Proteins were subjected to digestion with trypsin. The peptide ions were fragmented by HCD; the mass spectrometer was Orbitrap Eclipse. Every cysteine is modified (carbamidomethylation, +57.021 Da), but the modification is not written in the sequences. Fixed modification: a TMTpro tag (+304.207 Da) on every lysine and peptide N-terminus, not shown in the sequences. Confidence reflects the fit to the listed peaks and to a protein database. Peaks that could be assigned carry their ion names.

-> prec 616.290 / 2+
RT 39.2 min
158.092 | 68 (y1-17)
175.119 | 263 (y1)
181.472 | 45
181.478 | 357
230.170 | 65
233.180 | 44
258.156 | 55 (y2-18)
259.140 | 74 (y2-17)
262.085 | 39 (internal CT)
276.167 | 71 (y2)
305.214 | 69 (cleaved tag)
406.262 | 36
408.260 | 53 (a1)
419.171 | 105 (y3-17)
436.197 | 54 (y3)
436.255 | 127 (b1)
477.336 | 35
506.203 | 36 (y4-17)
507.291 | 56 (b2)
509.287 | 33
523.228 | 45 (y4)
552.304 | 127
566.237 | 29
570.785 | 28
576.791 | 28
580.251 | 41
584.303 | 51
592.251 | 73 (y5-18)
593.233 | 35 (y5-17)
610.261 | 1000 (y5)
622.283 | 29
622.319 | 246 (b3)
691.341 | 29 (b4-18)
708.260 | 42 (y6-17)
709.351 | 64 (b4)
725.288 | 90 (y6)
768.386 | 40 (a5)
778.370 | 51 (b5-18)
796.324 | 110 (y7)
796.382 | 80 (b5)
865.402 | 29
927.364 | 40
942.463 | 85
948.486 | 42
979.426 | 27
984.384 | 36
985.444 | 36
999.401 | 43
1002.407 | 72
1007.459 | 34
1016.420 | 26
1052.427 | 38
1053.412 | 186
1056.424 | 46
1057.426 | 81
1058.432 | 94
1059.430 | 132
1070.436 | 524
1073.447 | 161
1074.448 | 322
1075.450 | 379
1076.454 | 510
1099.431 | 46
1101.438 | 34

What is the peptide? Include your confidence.
MADSSCTR
Estimated confidence: near certain, 99%
Other candidates: nothing close

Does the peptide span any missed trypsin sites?
Count: 0.

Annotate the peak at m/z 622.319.
m/z 622.319 is identified as b3, representing the first 3 residues (MAD), charge 1+.